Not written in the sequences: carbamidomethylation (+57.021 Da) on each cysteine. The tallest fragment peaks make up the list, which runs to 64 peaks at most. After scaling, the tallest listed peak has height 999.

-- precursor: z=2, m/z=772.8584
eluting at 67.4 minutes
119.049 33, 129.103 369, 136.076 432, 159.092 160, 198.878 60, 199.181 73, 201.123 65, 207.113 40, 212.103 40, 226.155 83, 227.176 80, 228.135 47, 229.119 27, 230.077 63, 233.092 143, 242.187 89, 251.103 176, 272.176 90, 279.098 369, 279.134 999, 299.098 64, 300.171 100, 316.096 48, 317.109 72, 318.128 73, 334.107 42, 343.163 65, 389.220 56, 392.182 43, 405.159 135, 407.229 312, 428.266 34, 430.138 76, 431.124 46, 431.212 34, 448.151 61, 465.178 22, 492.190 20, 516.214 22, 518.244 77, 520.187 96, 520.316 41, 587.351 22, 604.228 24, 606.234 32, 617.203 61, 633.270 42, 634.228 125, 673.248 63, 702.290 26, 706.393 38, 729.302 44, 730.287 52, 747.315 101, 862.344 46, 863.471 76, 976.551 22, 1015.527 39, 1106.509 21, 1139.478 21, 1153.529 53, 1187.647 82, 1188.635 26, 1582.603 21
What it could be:
  YDINDSMWLKPY, 99%
Molecular formula: C72H101N15O21S
Mass error: +0.3 ppm
Peptide ends: one end was not made by the enzyme
Peak annotations: 279.134 y2+; 407.229 y3+; 520.316 y4+; 706.393 y5+; 1153.529 y9+; 279.098 b2+; 392.182 b3+; 389.220 y3-H2O+; 604.228 b5-NH3+; 251.103 a2+; 201.123 internal DI-CO; 226.155 internal KP; 228.135 internal IN; 229.119 internal DI; 230.077 internal ND; 242.187 internal LK; 272.176 internal WL-CO; 299.098 internal NDS-H2O; 300.171 internal WL; 316.096 internal DSM-H2O; 317.109 internal NDS; 318.128 internal MW; 334.107 internal DSM; 343.163 internal DIN; 405.159 internal SMW; 428.266 internal WLK; 431.212 internal MWL; 448.151 internal NDSM; 518.244 internal SMWL; 520.187 internal DSMW; 136.076 imm. Y; 159.092 imm. W

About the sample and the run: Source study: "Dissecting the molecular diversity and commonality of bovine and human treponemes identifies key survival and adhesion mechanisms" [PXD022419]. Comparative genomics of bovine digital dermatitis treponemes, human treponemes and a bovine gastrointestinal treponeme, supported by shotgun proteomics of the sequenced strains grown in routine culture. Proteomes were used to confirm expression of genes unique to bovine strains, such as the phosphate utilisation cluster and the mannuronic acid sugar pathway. Recorded for this sample: organism: Treponema phagedenis; material: cell pellet. Digestion enzyme: trypsin. Acquisition was done on Q Exactive.